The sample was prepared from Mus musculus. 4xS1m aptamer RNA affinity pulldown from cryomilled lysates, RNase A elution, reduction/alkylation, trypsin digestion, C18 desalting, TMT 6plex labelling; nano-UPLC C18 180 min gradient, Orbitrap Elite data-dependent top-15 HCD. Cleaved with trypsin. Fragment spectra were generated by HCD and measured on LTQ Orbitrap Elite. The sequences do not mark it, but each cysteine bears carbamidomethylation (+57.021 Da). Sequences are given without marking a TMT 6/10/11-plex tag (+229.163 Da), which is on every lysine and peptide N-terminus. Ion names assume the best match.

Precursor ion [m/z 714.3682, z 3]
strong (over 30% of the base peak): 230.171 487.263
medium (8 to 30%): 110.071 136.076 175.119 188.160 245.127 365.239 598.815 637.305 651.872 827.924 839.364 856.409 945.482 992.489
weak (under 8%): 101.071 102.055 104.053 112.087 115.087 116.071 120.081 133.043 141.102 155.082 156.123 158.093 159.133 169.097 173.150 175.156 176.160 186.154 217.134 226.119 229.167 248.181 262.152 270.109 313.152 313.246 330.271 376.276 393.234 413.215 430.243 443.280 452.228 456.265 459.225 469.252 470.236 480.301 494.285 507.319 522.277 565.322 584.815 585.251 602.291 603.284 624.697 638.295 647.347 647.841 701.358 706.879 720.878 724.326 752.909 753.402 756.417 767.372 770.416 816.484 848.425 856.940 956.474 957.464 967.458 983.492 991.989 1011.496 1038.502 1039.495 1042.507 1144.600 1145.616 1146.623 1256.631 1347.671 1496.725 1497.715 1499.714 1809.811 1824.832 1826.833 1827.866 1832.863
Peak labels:
487.263	y(5)
230.171	tag ion
839.364	b(5)
175.119	y(1)
637.305	b(3)
945.482	y(9)
598.815	b(6)²⁺
136.076	imm(Y)
651.872	y(10)²⁺
245.127	y(2)-NH3
827.924	b(10)²⁺
365.239	a(1)
393.234	b(1)
470.236	y(5)-NH3
155.082	int(GP)
158.093	y(1)-NH3
602.291	y(6)
522.277	b(2)
413.215	y(4)-NH3
720.878	b(8)²⁺
430.243	y(4)
701.358	y(7)
112.087	imm(R-NH3)
469.252	y(5)-H2O
226.119	int(GPA)
262.152	y(2)
848.425	y(8)
752.909	y(12)²⁺
459.225	int(PFVD)
647.347	b(7)²⁺
169.097	int(PA)
770.416	b(9)²⁺
494.285	a(2)
313.152	int(GPAS)
141.102	int(PA-CO)
120.081	imm(F)
270.109	int(DGP)
102.055	imm(E)
Best match: YEDSDKPFVDGPASR (high, 99%)
Monoisotopic mass: 2140.0842 Da; Error: -0.7 ppm; Explained intensity: 66%; Backbone bonds with an ion: 12 of 14; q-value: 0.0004; Protein: Pre-mRNA cleavage complex 2 protein Pcf11 (Pcf11, G3X9Z4); Species: Mus musculus; Neutral mass: 2140.083 Da